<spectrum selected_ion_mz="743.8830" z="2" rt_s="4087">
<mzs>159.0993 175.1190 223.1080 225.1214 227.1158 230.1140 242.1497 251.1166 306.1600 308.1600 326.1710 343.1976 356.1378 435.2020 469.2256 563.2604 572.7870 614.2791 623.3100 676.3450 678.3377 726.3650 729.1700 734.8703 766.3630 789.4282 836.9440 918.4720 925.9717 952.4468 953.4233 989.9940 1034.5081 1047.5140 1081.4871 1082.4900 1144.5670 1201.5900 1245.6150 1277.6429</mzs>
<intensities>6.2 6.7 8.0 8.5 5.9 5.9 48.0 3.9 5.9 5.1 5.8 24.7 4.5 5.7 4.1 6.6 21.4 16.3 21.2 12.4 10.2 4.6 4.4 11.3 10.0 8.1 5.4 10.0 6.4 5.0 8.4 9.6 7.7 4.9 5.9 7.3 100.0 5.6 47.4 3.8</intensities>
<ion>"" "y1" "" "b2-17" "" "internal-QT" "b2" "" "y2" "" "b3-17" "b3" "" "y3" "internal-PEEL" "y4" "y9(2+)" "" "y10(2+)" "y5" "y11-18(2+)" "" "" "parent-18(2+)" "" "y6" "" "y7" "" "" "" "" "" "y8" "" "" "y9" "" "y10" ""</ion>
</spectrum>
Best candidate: LQTPEELLQEMR
Chance of being right: 0.99
Modified residues: none | Elemental formula: C63H107N17O22S | Calculated monoisotopic mass: 1485.7497 Da | Mass error: +1.2 ppm | Explained intensity: 73% | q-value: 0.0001 | Protein's organism: Toxoplasma gondii | Precursor neutral mass: 1485.751 Da | Residues the ladder does not order: L1-Q2

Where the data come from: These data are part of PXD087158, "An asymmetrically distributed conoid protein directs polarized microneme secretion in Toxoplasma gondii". The sample derives from Toxoplasma gondii ME49. The sample: extract: streptavidin enrichment of biotinylated proteins, in-gel tryptic digest. Cleaved with trypsin.